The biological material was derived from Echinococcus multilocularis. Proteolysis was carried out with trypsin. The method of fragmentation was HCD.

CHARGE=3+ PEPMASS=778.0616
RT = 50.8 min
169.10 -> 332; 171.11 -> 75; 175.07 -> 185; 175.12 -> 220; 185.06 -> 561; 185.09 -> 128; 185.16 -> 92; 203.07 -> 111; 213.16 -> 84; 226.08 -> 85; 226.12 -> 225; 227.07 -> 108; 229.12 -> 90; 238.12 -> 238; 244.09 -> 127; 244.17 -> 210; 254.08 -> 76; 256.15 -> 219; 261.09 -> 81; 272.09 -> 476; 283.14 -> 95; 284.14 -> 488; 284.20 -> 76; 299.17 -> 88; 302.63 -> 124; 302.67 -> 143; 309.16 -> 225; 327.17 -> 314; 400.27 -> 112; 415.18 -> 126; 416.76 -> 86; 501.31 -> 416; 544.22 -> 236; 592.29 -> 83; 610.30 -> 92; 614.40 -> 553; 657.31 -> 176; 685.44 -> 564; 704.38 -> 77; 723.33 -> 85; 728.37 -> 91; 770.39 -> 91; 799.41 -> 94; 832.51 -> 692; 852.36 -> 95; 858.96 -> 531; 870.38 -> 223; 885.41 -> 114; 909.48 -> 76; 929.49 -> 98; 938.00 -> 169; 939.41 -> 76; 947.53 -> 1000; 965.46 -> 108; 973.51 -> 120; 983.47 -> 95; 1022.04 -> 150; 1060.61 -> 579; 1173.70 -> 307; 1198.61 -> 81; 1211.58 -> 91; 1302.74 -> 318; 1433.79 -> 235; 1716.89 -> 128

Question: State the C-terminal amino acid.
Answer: K = lysine.

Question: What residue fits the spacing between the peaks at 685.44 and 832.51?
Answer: Gap: 147.07 | Match: phenylalanine (F) | Residue mass: 147.07

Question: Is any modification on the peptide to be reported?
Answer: The answer is no.

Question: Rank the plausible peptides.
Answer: DSSPAGTPWMELIDFAITRPK
Probability correct: 0.99

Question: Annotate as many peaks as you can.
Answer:
* 947.53 = y8
* 832.51 = y7
* 1060.61 = y9
* 685.44 = y6
* 185.06 = b2-H2O
* 614.40 = y5
* 858.96 = y14 2+
* 284.14 = int PW
* 272.09 = b3-H2O
* 501.31 = y4
* 169.10 = int PA
* 1302.74 = y11
* 327.17 = int PAGT
* 1173.70 = y10
* 544.22 = int PWME
* 1433.79 = y12
* 226.12 = int PAG
* 244.17 = y2
* 175.07 = a2
* 657.31 = int PWMEL
* 938.00 = y16 2+
* 1022.04 = y18 2+
* 185.09 = int SP
* 415.18 = int PWM
* 973.51 = y17 2+
* 400.27 = y3
* 203.07 = b2
* 929.49 = y16-NH3 2+
* 610.30 = int PAGTPW
* 770.39 = int PWMELI
* 229.12 = int ID
* 416.76 = y7 2+
* 261.09 = int ME
* 909.48 = y15 2+

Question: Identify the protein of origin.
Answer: Small ribosomal subunit protein mS29 (EmuJ_001099300, A0A068YIY2), residues 213 to 233.

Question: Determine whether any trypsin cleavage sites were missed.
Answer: It has none.